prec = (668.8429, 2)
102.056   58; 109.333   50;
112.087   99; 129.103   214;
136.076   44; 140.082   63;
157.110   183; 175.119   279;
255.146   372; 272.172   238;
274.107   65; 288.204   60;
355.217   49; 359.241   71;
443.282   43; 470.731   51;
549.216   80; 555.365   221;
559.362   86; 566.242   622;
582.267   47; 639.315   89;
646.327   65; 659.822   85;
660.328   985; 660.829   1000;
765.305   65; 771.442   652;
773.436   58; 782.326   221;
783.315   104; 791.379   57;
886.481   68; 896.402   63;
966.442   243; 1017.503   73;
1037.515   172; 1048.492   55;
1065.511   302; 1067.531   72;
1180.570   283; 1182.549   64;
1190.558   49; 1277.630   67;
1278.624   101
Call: RYMDSEIAVPR
Match confidence: confident, 99%
PTMs: none | Precursor mass error: +8.0 ppm | Cleavages seen: 8 of 10
Ion assignments:
102.056   58 [immonium E]; 109.333   50 [?];
112.087   99 [immonium R-NH3]; 129.103   214 [?];
136.076   44 [immonium Y]; 140.082   63 [?];
157.110   183 [y1-H2O+]; 175.119   279 [y1+];
255.146   372 [y2-NH3+]; 272.172   238 [y2+];
274.107   65 [?]; 288.204   60 [?];
355.217   49 [?]; 359.241   71 [?];
443.282   43 [?]; 470.731   51 [?];
549.216   80 [b4-NH3+]; 555.365   221 [y5+];
559.362   86 [?]; 566.242   622 [b4+];
582.267   47 [?]; 639.315   89 [?];
646.327   65 [?]; 659.822   85 [?];
660.328   985 [prec-NH3++]; 660.829   1000 [prec-NH3++ M+1];
765.305   65 [?]; 771.442   652 [y7+];
773.436   58 [?]; 782.326   221 [b6+];
783.315   104 [?]; 791.379   57 [?];
886.481   68 [y8+]; 896.402   63 [?];
966.442   243 [b8+]; 1017.503   73 [y9+];
1037.515   172 [a9+]; 1048.492   55 [b9-NH3+];
1065.511   302 [b9+]; 1067.531   72 [?];
1180.570   283 [y10+]; 1182.549   64 [?];
1190.558   49 [?]; 1277.630   67 [?];
1278.624   101 [?]

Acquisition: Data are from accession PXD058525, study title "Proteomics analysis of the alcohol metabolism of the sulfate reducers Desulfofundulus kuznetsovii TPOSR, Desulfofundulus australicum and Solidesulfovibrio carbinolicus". Recorded for this sample: material: cells; genotype: wild type; treatment: electron donor: ethanol; dose: 20 mM; medium: sulfate basal medium with cobalt and vitamin B12; time: mid-exponential phase. Digest: trypsin. Mass spectrometer: Orbitrap Exploris 480. Fragmentation method: HCD.